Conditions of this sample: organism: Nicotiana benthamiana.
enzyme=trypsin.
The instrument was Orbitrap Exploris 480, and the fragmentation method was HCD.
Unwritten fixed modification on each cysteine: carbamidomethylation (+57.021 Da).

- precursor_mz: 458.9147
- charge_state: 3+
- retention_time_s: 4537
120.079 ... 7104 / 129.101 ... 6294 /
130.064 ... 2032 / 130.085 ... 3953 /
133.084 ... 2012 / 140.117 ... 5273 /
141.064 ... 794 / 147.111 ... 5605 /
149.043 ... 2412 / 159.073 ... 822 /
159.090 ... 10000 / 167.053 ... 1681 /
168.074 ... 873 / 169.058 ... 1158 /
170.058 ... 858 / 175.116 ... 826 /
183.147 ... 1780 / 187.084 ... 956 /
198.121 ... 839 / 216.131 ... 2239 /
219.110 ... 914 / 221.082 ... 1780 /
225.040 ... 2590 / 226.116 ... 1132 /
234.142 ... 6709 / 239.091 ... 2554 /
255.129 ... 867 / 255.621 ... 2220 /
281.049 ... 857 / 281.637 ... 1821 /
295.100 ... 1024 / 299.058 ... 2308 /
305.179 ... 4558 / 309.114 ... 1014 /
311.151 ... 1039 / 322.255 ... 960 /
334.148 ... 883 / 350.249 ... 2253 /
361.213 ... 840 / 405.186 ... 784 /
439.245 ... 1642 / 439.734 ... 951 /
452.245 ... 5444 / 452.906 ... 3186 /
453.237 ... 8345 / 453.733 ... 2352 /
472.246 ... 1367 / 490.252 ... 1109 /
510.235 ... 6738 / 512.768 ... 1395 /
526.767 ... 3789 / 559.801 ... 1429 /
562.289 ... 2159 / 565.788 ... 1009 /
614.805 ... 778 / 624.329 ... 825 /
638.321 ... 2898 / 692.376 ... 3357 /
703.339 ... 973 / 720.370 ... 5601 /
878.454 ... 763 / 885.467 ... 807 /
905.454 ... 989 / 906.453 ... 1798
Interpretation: QGANRPLWFASK
Certainty: 99%
Modified residues: none
Chemical formula: C63H95N19O16
Theoretical neutral mass: 1373.7204 Da
Error: +1.3 ppm
Intensity explained: 64%
Backbone bonds with an ion: 6 of 11
Observed mass: 1373.722 Da
Order not fixed by the main ion series: Q1-A3, N4-L7
Ion assignments:
147.111 y1
234.142 y2
305.179 y3
452.245 y4
638.321 y5
559.801 y9++
614.805 b11++
129.101 y1-H2O
130.085 y1-NH3
216.131 y2-H2O
311.151 y5-NH3++
168.074 b2-H2O
169.058 b2-NH3
510.235 b5-NH3
255.129 b5-H2O++
255.621 b5-NH3++
720.370 b7-NH3
905.454 b8-H2O
906.453 b8-NH3
526.767 b9-H2O++
562.289 b10-H2O++
452.906 precursor-H2O+++
453.237 precursor-NH3+++
141.064 internal-AS-H2O
159.073 internal-AS
219.110 internal-FA
405.186 internal-WFA
120.079 Imm-F
159.090 Imm-W